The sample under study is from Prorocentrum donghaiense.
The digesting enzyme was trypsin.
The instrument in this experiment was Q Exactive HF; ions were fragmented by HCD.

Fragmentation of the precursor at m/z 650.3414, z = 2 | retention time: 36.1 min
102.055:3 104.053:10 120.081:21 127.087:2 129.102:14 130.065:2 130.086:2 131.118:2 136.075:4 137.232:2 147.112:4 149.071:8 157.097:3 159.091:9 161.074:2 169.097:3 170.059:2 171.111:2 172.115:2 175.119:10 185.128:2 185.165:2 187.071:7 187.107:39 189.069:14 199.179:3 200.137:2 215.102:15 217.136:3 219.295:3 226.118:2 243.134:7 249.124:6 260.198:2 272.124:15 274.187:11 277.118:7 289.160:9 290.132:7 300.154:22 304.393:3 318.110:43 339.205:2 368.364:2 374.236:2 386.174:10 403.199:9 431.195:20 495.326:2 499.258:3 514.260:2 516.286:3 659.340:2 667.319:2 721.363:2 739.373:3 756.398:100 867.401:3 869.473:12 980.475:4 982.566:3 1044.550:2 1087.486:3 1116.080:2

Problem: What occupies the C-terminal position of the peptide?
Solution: R, that is, arginine.

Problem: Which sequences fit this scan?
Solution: MGELIPQLENR
Chance of being right: 0.99
Alternatives: none found

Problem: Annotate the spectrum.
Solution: 102.055 is immonium E, 104.053 is immonium M, 161.074 is a2, 175.119 is y1, 187.071 is internal GE, 189.069 is b2, 226.118 is internal PQ, 243.134 is internal EL, 289.160 is y2, 300.154 is internal GEL, 318.110 is b3, 403.199 is a4, 431.195 is b4, 514.260 is y4-NH3, 659.340 is y5, 739.373 is y6-NH3, 756.398 is y6, 869.473 is y7, 982.566 is y8

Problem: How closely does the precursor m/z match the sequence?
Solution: +2.3 ppm, based on a calculated m/z of 650.3399.

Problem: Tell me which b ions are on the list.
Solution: b2, b3 and b4.

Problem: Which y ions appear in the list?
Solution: y1, y2, y5, y6, y7 and y8.